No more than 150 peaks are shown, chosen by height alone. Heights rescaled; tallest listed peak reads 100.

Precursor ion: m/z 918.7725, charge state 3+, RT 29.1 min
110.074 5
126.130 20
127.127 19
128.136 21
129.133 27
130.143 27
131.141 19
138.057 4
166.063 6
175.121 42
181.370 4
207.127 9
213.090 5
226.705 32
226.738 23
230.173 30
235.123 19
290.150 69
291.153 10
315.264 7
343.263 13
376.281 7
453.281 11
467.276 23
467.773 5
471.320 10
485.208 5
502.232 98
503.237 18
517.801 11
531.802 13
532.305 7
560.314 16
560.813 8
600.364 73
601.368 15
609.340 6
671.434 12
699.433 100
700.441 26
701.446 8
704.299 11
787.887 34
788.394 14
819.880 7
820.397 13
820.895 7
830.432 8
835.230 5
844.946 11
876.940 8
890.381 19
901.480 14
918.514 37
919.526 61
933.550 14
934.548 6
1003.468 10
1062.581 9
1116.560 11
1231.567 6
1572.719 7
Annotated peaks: y1 +R 175.121, y2 +D 290.150, y4 +PD 502.232, y6 +SD 704.299, y7 +W 890.381, y8 +L 1003.468, y9 +L 1116.560, y10 +D 1231.567, b1 +[TMT6plex]-I 343.263, b2 +Q 471.320, b3 +E 600.364, b4 +V 699.433, b6 +PH 933.550, b6^2 467.276, b7 +E 1062.581, b7^2 531.802, b8^2 +G 560.314, b12^2 819.880, y4-NH3 485.208, a1 315.264, a4 671.434, internal PH-CO 207.127, internal DP 213.090, internal PH 235.123, immonium H 110.074, intact tag 230.173, reporter 126.130, reporter 127.127, reporter 128.136, reporter 129.133, reporter 130.143, reporter 131.141, y2 M+1 291.153, b6^2 M+1 467.773, y4 M+1 503.237, b7^2 M+1 532.305, b8^2 M+1 560.813, b3 M+1 601.368, b4 M+1 700.441, b4 M+2 701.446, b6 M+1 934.548
Leading candidate: [TMT6plex]-IQEVPHEGPM[Oxidation]C[Carbamidomethyl]DLLWSDPDDR
How sure: almost certain
Formula: C115[13C]4H181N30[15N]O40S2; Calculated mass: 2753.2628 Da; Explained intensity: 73%; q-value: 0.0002; Observed mass: 2753.296 Da; Stretches of unproven order: P5-H6, P9-C11, S16-D17, P18-D19

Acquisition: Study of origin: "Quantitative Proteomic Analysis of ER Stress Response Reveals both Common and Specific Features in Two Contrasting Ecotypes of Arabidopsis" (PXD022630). Biological source: Arabidopsis thaliana. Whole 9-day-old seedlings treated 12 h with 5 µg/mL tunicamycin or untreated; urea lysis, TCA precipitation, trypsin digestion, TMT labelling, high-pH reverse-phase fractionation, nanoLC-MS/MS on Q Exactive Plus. The sample: material: whole seedlings. Digest: trypsin. Tandem mass spectra were obtained by HCD.